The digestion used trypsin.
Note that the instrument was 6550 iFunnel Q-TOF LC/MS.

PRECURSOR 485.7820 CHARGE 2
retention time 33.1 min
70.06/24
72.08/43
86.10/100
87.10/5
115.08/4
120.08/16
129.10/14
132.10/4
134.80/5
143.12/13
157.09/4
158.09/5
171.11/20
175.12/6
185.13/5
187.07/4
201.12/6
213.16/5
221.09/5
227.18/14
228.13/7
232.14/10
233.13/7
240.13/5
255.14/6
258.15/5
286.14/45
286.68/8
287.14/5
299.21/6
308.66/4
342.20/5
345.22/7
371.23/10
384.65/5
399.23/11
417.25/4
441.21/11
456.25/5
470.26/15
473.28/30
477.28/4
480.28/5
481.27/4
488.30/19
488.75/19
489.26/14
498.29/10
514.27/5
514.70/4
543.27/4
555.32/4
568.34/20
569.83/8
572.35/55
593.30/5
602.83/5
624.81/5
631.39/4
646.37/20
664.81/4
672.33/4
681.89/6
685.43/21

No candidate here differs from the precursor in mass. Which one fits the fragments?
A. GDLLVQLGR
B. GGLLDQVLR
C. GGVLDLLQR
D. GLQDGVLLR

GDLLVQLGR, listed as A. The counts of b and y ions that match are 10 for A, 2 for B, 2 for C and 2 for D.

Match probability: 99%
Annotated peaks:
72.08 V immonium
86.10 L/I immonium
87.10 L/I immonium iso1
143.12 internal-LG-CO
158.09 y1-NH3
171.11 internal-LG
175.12 y1
213.16 internal-LV
227.18 internal-LL
228.13 internal-VQ
232.14 y2
258.15 a3
286.14 b3
286.68 y5 2+
342.20 internal-DLL
345.22 y3
371.23 a4
399.23 b4
456.25 y4-NH3
473.28 y4
480.28 b5-H2O
498.29 b5
555.32 y5-NH3
572.35 y5
685.43 y6